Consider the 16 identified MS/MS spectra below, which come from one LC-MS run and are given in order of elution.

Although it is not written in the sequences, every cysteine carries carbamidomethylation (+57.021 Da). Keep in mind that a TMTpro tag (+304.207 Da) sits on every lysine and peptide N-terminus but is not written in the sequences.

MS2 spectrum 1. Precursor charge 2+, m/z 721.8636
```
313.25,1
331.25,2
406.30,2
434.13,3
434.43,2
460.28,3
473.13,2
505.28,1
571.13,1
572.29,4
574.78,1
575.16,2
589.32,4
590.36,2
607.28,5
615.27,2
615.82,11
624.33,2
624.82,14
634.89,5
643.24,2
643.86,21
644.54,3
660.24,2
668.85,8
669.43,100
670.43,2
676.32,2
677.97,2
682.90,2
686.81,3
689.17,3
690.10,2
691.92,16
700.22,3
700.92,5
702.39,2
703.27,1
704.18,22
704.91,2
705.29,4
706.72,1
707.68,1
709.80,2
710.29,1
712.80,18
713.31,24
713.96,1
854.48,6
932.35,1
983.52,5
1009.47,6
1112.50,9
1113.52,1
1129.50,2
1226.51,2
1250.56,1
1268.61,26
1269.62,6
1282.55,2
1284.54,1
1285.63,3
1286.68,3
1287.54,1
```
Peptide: EGYAEEERR
Chance of being right: 98%
Theoretical neutral mass: 1441.7122 Da; Stretches of unproven order: G2-E5
Marked peaks: y2 at 331.25 | b1 at 434.13 | y3 at 460.28 | y4-NH3 at 572.29 | y4 at 589.32 | y4 M+1 at 590.36 | parent-H2O++ at 712.80 | b5 at 854.48 | b6 at 983.52 | y8 at 1009.47 | b7 at 1112.50 | b7 M+1 at 1113.52 | b8 at 1268.61 | b8 M+1 at 1269.62

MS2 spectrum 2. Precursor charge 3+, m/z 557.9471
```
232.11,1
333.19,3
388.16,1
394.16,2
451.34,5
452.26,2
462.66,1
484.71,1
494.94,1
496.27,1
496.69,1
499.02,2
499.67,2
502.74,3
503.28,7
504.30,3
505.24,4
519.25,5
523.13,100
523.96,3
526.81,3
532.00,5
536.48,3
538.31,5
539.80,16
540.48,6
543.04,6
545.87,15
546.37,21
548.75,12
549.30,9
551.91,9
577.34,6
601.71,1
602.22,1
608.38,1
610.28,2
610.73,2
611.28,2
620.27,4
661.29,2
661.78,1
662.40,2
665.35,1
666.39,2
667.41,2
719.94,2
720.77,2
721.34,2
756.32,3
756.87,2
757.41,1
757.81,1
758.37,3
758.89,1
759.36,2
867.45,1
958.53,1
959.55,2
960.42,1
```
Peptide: TTTGSDGQTWTGR
Chance of being right: 90%
Theoretical neutral mass: 1670.8185 Da; Stretches of unproven order: T1-Q8, T11-R13
Marked peaks: y3 at 333.19 | y4 at 519.25 | b8++ at 526.81 | parent-H2O+++ at 551.91 | b9++ at 577.34 | y5 at 620.27 | b10-H2O++ at 661.29

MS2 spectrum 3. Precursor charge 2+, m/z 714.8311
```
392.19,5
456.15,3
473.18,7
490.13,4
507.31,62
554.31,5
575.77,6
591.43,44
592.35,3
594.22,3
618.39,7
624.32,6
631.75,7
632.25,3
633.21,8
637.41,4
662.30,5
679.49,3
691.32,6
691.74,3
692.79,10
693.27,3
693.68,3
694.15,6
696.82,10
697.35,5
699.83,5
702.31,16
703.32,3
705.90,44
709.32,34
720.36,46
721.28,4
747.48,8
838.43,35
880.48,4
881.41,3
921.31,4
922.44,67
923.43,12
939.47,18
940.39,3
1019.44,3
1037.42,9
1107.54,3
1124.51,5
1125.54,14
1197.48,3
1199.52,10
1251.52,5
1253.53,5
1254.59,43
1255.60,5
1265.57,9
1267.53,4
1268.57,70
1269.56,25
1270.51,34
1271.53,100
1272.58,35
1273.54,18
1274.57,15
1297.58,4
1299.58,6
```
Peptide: SDSDETWER
Chance of being right: 99%
Theoretical neutral mass: 1427.6489 Da; Stretches of unproven order: none
Marked peaks: b1 at 392.19 | y3-NH3 at 473.18 | b2 at 507.31 | y4 at 591.43 | y4 M+1 at 592.35 | b3 at 594.22 | b4-H2O at 691.32 | y5-H2O at 702.31 | parent-H2O++ at 705.90 | b4 at 709.32 | y5 at 720.36 | y5 M+1 at 721.28 | b5 at 838.43 | y7 at 922.44 | y7 M+1 at 923.43 | b6 at 939.47 | b6 M+1 at 940.39 | y8-H2O at 1019.44 | y8 at 1037.42 | b7-H2O at 1107.54 | b7 at 1125.54 | b8 at 1254.59 | b8 M+1 at 1255.60

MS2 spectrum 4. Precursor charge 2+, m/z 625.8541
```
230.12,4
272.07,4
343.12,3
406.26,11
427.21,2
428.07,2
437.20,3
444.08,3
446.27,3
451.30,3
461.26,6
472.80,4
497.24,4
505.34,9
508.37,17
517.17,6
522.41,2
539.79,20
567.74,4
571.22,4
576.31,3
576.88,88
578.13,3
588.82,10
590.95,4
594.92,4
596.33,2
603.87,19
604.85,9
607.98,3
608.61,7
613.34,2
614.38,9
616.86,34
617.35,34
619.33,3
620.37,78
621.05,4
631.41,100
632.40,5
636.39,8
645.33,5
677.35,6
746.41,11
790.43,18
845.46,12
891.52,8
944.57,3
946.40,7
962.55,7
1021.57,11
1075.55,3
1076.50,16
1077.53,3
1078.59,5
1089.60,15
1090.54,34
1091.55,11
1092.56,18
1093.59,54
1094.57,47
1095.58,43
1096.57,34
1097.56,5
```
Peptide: TVDGITANR
Chance of being right: 99%
Theoretical neutral mass: 1249.6951 Da; Stretches of unproven order: none
Marked peaks: y2-NH3 at 272.07 | y3-NH3 at 343.12 | b1 at 406.26 | y4 at 461.26 | b2 at 505.34 | y6-H2O at 613.34 | y6-NH3 at 614.38 | parent-H2O++ at 616.86 | b3 at 620.37 | y6 at 631.41 | y6 M+1 at 632.40 | b4 at 677.35 | y7 at 746.41 | b5 at 790.43 | y8 at 845.46 | b6 at 891.52 | b7-H2O at 944.57 | b7 at 962.55 | b8 at 1076.50 | b8 M+1 at 1077.53

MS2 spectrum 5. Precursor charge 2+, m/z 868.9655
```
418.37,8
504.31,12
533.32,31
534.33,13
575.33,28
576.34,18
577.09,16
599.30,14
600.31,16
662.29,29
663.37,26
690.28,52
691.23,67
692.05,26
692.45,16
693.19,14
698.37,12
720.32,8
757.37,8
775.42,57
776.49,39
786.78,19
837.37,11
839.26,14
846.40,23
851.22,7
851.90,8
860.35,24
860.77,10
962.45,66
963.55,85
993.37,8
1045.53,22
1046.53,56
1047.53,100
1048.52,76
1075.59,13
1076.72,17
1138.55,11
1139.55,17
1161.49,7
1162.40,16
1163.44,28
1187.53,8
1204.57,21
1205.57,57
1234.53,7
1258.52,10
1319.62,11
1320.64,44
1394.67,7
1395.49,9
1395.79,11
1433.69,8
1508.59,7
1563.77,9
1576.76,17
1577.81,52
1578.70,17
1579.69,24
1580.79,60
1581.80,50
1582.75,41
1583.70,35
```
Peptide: LDEIPHEAANPAR
Chance of being right: 90%
Theoretical neutral mass: 1735.9178 Da; Stretches of unproven order: P5-E7, A8-N10, P11-R13
Marked peaks: b1 at 418.37 | b2 at 533.32 | b2 M+1 at 534.33 | y6 at 599.30 | b3 at 662.29 | b4-H2O at 757.37 | b4 at 775.42 | parent-NH3++ at 860.77 | y9 at 962.45 | y10 at 1075.59 | b7 at 1138.55 | y11-NH3 at 1187.53 | y11 at 1204.57 | y12 at 1319.62 | b10 at 1394.67

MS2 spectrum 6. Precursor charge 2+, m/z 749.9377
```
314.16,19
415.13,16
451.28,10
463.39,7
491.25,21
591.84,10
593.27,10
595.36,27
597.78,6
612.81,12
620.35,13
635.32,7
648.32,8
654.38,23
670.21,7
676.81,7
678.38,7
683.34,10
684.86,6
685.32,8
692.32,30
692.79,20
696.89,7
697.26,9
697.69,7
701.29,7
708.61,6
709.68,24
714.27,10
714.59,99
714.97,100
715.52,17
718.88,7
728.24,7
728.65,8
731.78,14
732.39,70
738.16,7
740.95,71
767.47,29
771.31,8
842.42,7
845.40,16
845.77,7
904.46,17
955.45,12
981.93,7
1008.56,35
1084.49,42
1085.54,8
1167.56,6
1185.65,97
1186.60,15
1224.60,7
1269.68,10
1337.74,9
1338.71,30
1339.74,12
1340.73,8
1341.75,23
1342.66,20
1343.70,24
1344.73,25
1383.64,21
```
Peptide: WYLHGSK
Chance of being right: 99%
Theoretical neutral mass: 1497.8589 Da; Stretches of unproven order: G5-S6
Marked peaks: y1 at 451.28 | a1 at 463.39 | b1 at 491.25 | y3 at 595.36 | b2 at 654.38 | y4 at 732.39 | parent-H2O++ at 740.95 | b3 at 767.47 | y5 at 845.40 | b4 at 904.46 | y6 at 1008.56

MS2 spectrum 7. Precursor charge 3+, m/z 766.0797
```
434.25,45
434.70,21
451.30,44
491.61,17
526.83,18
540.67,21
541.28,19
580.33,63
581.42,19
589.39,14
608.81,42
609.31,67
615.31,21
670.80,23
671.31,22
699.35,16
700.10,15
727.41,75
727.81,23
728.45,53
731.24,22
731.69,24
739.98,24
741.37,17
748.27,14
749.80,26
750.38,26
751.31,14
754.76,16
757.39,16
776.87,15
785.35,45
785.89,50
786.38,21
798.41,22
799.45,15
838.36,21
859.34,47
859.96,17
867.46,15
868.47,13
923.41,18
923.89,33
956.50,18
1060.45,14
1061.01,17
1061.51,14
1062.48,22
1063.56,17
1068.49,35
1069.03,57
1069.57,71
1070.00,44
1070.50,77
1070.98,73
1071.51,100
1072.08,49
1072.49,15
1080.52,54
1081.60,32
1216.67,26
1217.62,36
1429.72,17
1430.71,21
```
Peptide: QRYDNVPYGTAFEK
Chance of being right: 99%
Theoretical neutral mass: 2295.2145 Da; Stretches of unproven order: Q1-R2, Y3-D4, N5-V6, P7-Y8
Marked peaks: b4++ at 434.70 | y1 at 451.30 | b6++ at 541.28 | y2 at 580.33 | y2 M+1 at 581.42 | b2 at 589.39 | y8++ at 609.31 | b8++ at 670.80 | b9++ at 699.35 | y3 at 727.41 | b10-NH3++ or b10-H2O++ at 741.37 | b10++ at 750.38 | b11-NH3++ or b11-H2O++ at 776.87 | b11++ at 785.89 | y4 at 798.41 | b12++ at 859.34 | b4 at 867.46 | b13++ at 923.89 | y6 at 956.50 | b6-H2O at 1062.48 | b6 at 1080.52 | b6 M+1 at 1081.60 | y8 at 1216.67 | y10 at 1429.72

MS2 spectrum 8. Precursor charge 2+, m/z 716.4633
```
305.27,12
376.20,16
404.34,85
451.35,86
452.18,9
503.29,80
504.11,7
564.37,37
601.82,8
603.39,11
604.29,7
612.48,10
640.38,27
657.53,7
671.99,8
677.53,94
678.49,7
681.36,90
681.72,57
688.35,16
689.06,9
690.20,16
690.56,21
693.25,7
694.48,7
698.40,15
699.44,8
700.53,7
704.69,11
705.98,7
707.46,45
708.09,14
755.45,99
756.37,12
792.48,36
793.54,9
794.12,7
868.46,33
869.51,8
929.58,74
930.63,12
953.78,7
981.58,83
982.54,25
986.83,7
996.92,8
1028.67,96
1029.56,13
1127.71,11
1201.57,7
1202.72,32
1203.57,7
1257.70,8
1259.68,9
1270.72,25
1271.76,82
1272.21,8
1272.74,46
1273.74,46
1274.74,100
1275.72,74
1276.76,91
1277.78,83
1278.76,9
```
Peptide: VVHDLIK
Chance of being right: 99%
Theoretical neutral mass: 1430.9106 Da; Stretches of unproven order: none
Marked peaks: a1 at 376.20 | b1 at 404.34 | y1 at 451.35 | y1 M+1 at 452.18 | b2 at 503.29 | b2 M+1 at 504.11 | y2 at 564.37 | a3 at 612.48 | b3 at 640.38 | y3 at 677.53 | y3 M+1 at 678.49 | parent-H2O++ at 707.46 | b4 at 755.45 | b4 M+1 at 756.37 | y4 at 792.48 | y4 M+1 at 793.54 | b5 at 868.46 | b5 M+1 at 869.51 | y5 at 929.58 | y5 M+1 at 930.63 | b6 at 981.58 | b6 M+1 at 982.54 | y6 at 1028.67 | y6 M+1 at 1029.56

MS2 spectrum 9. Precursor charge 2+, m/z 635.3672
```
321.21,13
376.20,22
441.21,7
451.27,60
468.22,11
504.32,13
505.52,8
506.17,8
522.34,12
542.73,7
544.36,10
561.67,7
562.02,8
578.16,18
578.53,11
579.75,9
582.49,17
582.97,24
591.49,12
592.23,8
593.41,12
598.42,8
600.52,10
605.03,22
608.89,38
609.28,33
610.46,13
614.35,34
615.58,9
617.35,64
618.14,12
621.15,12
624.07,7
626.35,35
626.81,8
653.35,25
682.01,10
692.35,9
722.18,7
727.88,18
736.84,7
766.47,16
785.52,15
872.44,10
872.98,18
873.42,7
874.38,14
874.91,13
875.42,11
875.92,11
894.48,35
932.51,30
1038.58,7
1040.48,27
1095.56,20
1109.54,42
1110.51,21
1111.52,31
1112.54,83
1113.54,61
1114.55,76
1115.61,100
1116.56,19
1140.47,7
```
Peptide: AQLPAFYR
Chance of being right: 99%
Theoretical neutral mass: 1268.7202 Da; Stretches of unproven order: P4-A5
Marked peaks: b1 at 376.20 | y3-NH3 at 468.22 | b2 at 504.32 | b3 at 617.35 | parent-H2O++ at 626.35 | y5 at 653.35 | y6 at 766.47 | b5 at 785.52 | y7 at 894.48 | b6 at 932.51 | b7 at 1095.56

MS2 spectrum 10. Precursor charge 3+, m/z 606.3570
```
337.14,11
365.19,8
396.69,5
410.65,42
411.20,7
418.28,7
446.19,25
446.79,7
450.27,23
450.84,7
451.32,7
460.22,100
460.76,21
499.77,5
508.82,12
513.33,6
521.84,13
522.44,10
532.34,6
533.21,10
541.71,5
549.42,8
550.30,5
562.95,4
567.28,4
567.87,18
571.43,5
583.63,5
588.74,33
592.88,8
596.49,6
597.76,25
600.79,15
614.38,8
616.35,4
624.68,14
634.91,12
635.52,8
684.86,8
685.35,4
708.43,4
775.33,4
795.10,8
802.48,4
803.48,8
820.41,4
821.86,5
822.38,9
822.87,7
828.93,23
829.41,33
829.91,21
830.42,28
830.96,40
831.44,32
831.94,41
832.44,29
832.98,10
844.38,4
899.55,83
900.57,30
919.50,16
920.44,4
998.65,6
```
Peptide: ADLGASVGIDRAVLR
Chance of being right: 90%
Theoretical neutral mass: 1816.0491 Da; Stretches of unproven order: A1-S6, G8-D10, R11-L14
Marked peaks: y8++ at 450.27 | b7++ at 460.22 | y9++ at 499.77 | y5-H2O at 596.49 | y5 at 614.38 | b14++ at 822.38 | y8 at 899.55 | y8 M+1 at 900.57 | y9 at 998.65

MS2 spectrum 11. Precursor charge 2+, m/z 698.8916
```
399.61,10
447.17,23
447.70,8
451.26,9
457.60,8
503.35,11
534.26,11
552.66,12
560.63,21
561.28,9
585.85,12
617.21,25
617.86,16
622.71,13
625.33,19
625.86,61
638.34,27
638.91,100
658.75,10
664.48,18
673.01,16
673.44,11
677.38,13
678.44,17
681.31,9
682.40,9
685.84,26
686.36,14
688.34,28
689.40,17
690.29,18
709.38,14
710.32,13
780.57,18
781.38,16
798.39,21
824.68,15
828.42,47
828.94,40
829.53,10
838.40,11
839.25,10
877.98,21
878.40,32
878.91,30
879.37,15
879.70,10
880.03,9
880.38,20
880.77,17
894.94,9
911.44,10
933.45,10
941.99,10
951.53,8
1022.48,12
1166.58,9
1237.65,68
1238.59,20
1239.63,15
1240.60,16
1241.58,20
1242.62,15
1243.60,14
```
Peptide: AAFDEIITGR
Chance of being right: 90%
Theoretical neutral mass: 1395.7683 Da; Stretches of unproven order: A1-A2, F3-D4, I7-R10
Marked peaks: b2 at 447.17 | a4 at 681.31 | y6 at 688.34 | b4 at 709.38 | b5 at 838.40 | b6-H2O or y8-NH3 at 933.45 | b6 at 951.53

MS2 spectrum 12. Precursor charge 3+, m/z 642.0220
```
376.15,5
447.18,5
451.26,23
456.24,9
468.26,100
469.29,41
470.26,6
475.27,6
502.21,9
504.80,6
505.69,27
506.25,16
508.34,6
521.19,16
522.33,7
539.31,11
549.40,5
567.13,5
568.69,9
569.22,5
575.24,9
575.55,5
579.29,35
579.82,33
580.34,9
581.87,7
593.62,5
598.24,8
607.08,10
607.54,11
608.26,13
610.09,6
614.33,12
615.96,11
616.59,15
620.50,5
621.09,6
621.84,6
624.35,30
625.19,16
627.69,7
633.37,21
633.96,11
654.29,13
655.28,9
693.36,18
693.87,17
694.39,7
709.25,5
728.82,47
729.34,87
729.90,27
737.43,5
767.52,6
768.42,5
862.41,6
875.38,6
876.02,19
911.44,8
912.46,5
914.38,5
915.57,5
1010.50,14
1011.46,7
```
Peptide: DTAVGYVFLDAPPVR
Chance of being right: 99%
Theoretical neutral mass: 1923.0427 Da; Stretches of unproven order: D1-Y6, P12-R15
Marked peaks: y4-NH3 at 451.26 | y4 at 468.26 | y4 M+1 at 469.29 | b7++ at 505.69 | b2 or y5-H2O at 521.19 | y5 at 539.31 | b8++ at 579.29 | y11-H2O++ at 608.26 | y6 at 654.29 | b10++ or y13-H2O++ at 693.36 | b11++ at 729.34 | y7 at 767.52 | b6 at 911.44 | b6 M+1 at 912.46 | y8 at 914.38 | b7 at 1010.50 | b7 M+1 at 1011.46

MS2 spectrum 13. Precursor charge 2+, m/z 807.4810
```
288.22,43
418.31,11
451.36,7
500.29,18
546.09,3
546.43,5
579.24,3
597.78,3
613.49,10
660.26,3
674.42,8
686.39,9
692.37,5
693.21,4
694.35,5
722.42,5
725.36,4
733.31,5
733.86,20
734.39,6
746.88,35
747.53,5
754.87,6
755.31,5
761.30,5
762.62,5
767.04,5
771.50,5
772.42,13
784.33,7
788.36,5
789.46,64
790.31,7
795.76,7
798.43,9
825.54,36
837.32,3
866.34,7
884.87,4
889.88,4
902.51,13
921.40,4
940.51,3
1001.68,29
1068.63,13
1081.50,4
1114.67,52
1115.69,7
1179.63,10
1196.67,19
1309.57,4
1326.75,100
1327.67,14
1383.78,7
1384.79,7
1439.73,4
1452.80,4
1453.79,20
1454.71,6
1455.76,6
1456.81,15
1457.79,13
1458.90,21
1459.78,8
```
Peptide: LQGADLVIPDLR
Chance of being right: 99%
Theoretical neutral mass: 1612.9473 Da; Stretches of unproven order: G3-A4, P9-D10
Marked peaks: y2 at 288.22 | b1 at 418.31 | y4 at 500.29 | b2 at 546.43 | y5 at 613.49 | b4 at 674.42 | y6-H2O at 694.35 | b5-H2O at 771.50 | b5-NH3 at 772.42 | b5 at 789.46 | b5 M+1 at 790.31 | parent-H2O++ at 798.43 | y7 at 825.54 | b6 at 902.51 | y8 at 940.51 | b7 at 1001.68 | y10 at 1068.63 | b8 at 1114.67 | b8 M+1 at 1115.69 | y11-NH3 at 1179.63 | y11 at 1196.67 | b10 at 1326.75 | b10 M+1 at 1327.67 | b11 at 1439.73

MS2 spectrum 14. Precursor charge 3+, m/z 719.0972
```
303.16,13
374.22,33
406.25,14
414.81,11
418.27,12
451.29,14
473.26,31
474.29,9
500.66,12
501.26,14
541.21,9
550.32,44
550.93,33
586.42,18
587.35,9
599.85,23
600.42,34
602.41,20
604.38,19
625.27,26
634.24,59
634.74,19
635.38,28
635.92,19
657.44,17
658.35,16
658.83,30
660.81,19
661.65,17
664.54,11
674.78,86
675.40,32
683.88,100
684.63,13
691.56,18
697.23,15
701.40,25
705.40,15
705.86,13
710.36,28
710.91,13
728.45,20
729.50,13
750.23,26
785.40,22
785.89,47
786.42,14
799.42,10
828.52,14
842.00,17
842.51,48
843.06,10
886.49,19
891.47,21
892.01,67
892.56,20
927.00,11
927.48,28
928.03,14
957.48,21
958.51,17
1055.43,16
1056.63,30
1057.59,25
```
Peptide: TPVILDGVVASAAALVAQR
Chance of being right: 90%
Theoretical neutral mass: 2154.2697 Da; Stretches of unproven order: P2-V3, D6-V8, Q18-R19
Marked peaks: y2 at 303.16 | y3 at 374.22 | b1 at 406.25 | y4 at 473.26 | y4 M+1 at 474.29 | y5 at 586.42 | y5 M+1 at 587.35 | b9++ at 599.85 | b3 at 602.41 | y6 at 657.44 | y14++ at 664.54 | y7 at 728.45 | b13++ at 750.23 | b14++ at 785.89 | y8 at 799.42 | b5 at 828.52 | b15++ at 842.00 | y9 at 886.49 | b16++ at 892.01 | b17++ at 927.00 | y10 at 957.48 | y11 at 1056.63 | y11 M+1 at 1057.59

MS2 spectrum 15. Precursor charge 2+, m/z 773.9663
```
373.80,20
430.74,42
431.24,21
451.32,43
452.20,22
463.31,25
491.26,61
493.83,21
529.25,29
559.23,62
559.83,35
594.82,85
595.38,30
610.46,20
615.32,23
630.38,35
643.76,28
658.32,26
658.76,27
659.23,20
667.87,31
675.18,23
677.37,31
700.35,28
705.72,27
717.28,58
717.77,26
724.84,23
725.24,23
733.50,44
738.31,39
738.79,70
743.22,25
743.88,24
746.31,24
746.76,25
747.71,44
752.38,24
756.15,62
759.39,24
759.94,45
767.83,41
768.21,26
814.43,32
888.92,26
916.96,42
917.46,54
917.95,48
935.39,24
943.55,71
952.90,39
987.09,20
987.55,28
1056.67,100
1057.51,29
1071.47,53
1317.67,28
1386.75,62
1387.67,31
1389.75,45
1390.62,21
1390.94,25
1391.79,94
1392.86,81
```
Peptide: WIEAVTAVVVR
Chance of being right: 90%
Theoretical neutral mass: 1545.9204 Da; Stretches of unproven order: A4-R11
Marked peaks: a1 at 463.31 | b1 at 491.26 | b3 at 733.50 | y8 at 814.43 | y9 at 943.55 | y10 at 1056.67 | y10 M+1 at 1057.51

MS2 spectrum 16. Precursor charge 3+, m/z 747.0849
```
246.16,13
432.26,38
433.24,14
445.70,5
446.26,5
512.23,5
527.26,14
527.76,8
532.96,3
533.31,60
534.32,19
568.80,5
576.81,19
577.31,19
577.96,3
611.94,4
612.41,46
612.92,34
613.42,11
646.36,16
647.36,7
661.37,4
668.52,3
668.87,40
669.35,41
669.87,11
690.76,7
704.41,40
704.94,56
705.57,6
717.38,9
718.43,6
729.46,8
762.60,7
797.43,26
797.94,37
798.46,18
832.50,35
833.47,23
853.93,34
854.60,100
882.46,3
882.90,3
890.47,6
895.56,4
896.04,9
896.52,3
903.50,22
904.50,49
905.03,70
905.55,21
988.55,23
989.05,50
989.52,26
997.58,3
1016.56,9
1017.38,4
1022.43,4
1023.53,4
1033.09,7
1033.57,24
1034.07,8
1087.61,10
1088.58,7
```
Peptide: TAAITGAYVALADAITWAR
Chance of being right: 90%
Theoretical neutral mass: 2238.2333 Da; Stretches of unproven order: T1-I4, G6-A7, Y8-V9
Marked peaks: y2 at 246.16 | y3 at 432.26 | y3 M+1 at 433.24 | y4 at 533.31 | y4 M+1 at 534.32 | b9++ at 576.81 | b10++ at 612.41 | y5 at 646.36 | y5 M+1 at 647.36 | b4 at 661.37 | b11++ at 669.35 | b12++ at 704.41 | y6 at 717.38 | b5 at 762.60 | b14++ at 797.94 | y7 at 832.50 | y7 M+1 at 833.47 | b15++ at 853.93 | b7 at 890.47 | b16-H2O++ at 895.56 | y8 at 903.50 | b16++ at 904.50 | b17-H2O++ at 988.55 | b17++ at 997.58 | y9 at 1016.56 | y9 M+1 at 1017.38 | b18++ at 1033.09 | y10 at 1087.61 | y10 M+1 at 1088.58

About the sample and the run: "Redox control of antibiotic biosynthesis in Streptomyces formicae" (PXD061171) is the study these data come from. organism=Streptomyces formicae. Conditions of this sample: material: whole-cell biomass; medium: SFM agar; time: 5 days growth. Proteins were subjected to digestion with trypsin. Fragmentation by CID; spectra measured on Orbitrap Eclipse. Fragment masses are of low resolution, good to about 0.5 m/z.